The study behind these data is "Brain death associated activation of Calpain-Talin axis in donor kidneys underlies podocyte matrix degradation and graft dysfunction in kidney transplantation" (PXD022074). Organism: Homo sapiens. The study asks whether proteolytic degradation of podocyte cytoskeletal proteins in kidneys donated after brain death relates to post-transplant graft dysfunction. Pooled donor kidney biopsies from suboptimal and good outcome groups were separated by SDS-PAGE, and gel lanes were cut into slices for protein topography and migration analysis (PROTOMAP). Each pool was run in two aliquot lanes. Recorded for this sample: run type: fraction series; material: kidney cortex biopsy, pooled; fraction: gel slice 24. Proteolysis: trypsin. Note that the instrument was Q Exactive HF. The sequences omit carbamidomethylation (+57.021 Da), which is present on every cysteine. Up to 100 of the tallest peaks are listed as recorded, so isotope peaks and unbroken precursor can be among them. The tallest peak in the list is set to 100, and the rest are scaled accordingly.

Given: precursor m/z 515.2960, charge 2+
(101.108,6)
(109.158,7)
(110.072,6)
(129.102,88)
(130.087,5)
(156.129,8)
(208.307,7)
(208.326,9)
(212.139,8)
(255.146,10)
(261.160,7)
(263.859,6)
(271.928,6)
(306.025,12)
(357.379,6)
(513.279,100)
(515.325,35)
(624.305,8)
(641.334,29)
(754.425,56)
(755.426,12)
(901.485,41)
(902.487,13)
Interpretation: KFLQPGSPR
Match confidence: very high, 99%
Modifications: none
Formula: C47H76N14O12
Mass error: +0.7 ppm
Share of listed intensity explained: 58%
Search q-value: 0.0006
Labelled peaks:
101.11 → a1
255.15 → y2-17
261.16 → FL internal
513.28 → y5
624.31 → y6-17
641.33 → y6
754.43 → y7
755.43 → y7 iso1
901.49 → y8
902.49 → y8 iso1